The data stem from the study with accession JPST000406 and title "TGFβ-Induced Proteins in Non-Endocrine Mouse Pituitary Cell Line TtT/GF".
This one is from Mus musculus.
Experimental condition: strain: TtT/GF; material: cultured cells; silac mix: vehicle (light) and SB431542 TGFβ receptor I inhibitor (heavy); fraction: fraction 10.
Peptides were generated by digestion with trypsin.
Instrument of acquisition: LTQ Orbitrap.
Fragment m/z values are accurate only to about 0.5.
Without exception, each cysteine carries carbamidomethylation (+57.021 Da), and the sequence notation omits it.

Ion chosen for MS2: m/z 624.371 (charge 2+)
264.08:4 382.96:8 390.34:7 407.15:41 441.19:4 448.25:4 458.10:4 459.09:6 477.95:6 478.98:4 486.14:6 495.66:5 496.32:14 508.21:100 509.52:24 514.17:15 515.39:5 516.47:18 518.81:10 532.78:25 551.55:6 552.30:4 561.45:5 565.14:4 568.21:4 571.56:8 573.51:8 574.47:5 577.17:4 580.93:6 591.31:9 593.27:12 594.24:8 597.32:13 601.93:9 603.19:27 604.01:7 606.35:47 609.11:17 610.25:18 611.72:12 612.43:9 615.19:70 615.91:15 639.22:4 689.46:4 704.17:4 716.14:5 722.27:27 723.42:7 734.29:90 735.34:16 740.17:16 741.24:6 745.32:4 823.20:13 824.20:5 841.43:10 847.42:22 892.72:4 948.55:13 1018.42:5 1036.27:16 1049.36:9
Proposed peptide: TPTTILLTPER(+6.02)
Estimated confidence: 99%
Modified residues: a heavy SILAC label on R11
Molecular formula: C49[13C]6H96N14O18
Calculated monoisotopic mass: 1246.7228 Da
Share of listed intensity explained: 45%
Backbone bonds with an ion: 5 of 10
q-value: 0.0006
Protein match: Heat shock 70 kDa protein 12A (Hspa12a, Q8K0U4)
Precursor neutral mass: 1246.727 Da
Residues whose order the peaks leave open: T1-T3, P9-R11
Fragment annotation: 508.21 = y_4 | 734.29 = y_6 | 615.19 = parent-H2O++ | 407.15 = y_3 | 722.27 = b_7-H2O | 847.42 = y_7 | 735.34 = y_6 isotope | 514.17 = b_5 | 948.55 = y_8 | 841.43 = b_8 | 723.42 = b_7-H2O isotope